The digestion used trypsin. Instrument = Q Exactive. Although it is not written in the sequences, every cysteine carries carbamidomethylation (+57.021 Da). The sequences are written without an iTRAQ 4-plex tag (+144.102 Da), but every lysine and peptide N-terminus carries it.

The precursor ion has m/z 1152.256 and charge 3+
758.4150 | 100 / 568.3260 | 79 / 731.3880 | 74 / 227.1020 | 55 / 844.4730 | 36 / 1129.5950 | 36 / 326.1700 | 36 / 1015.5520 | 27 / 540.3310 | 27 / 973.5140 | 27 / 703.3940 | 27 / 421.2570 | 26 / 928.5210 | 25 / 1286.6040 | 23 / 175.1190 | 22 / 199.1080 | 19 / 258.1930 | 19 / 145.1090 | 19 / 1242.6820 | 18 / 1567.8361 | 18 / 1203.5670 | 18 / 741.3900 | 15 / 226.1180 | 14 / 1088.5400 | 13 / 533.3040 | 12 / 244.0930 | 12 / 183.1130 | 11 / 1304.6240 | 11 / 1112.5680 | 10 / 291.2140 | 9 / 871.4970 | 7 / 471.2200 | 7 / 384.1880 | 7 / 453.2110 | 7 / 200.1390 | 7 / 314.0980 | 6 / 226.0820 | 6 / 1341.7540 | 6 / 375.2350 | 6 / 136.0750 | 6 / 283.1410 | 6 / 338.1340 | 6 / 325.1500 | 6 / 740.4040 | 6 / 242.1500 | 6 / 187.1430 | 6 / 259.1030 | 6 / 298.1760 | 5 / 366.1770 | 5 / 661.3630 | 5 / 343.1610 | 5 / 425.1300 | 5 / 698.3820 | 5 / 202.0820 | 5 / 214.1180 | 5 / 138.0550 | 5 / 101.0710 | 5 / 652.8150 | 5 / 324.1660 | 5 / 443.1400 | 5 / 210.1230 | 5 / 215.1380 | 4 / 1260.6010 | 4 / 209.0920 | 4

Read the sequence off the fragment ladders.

The neutral mass is 3453.746 Da for the 3+ precursor at m/z 1152.256.

y ladder as read from the C-terminus, with water plus a proton (19.018) as the base:
y1 175.1190: +156.1012 = R
y3 375.2350: +200.1160 = a mass that would fit L/I + S, or T + V
y5 533.3040: +158.0690 = a mass that would fit A + S, or G + T
y6 661.3630: +128.0590 = Q
y7 758.4150: +97.0520 = P
y8 871.4970: +113.0820 = L/I
y9 928.5210: +57.0240 = G
y10 1015.5520: +87.0310 = S
y11 1129.5950: +114.0430 = N
y12 1242.6820: +113.0870 = L/I
y13 1341.7540: +99.0720 = V
y15 1567.8361: +226.0821 = a mass that would fit E + P
Beyond the last y ion, up to the whole peptide (MH+): 1886.92 = a stretch that the mass alone does not identify

Stepping through the b ions from the N-terminus, beginning from a proton (1.007):
b1 258.1930: +257.1857 = L/I with the terminal +144.10
b2 421.2570: +163.0640 = Y
b3 568.3260: +147.0690 = F
b4 731.3880: +163.0620 = Y
b5 844.4730: +113.0850 = L/I
b6 973.5140: +129.0410 = E
b7 1088.5400: +115.0260 = D
b8 1203.5670: +115.0270 = D
b9 1304.6240: +101.0570 = T

The complement of y 1567.8361 lies 583.30 from b 1304.6240: a stretch that the mass alone does not identify

Result: LYFYLEDDT<583.30><226.0821>VLNSGLPQ<158.0690><200.1160>R, incomplete where a mass is shown. Leu and Ile weigh the same, so both are written L.

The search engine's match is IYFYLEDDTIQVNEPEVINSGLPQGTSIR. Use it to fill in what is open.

Gap 583.30 -> IQVNE (583.297)
Gap 226.0821 -> PE (226.095)
Gap 158.0690 -> GT (158.069)
Gap 200.1160 -> SI (200.116)
Total: 3453.743 Da calculated, 3453.746 Da from the precursor.

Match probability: 99%
Annotation: 101.0710 (Q immonium), 136.0750 (Y immonium), 145.1090 (intact tag), 175.1190 (y1), 187.1430 (internal TI-CO), 199.1080 (internal EP-CO), 202.0820 (internal NS), 209.0920 (internal EP-H2O), 214.1180 (internal VN), 215.1380 (internal TI), 226.0820 (internal NE-H2O), 226.1180 (internal PQ), 227.1020 (internal EP), 242.1500 (internal IQ), 244.0930 (internal NE), 258.1930 (b1), 259.1030 (internal NSG), 283.1410 (internal PQG), 325.1500 (internal VNE-H2O), 326.1700 (internal PEV), 343.1610 (internal VNE), 375.2350 (y3), 384.1880 (internal PQGT), 421.2570 (b2), 471.2200 (internal QVNE), 533.3040 (y5), 540.3310 (a3), 568.3260 (b3), 661.3630 (y6), 703.3940 (a4), 731.3880 (b4), 740.4040 (y7-H2O), 741.3900 (y7-NH3), 758.4150 (y7), 844.4730 (b5), 871.4970 (y8), 928.5210 (y9), 973.5140 (b6), 1015.5520 (y10), 1088.5400 (b7), 1112.5680 (y11-NH3), 1129.5950 (y11), 1203.5670 (b8), 1242.6820 (y12), 1286.6040 (b9-H2O), 1304.6240 (b9), 1341.7540 (y13), 1567.8361 (y15)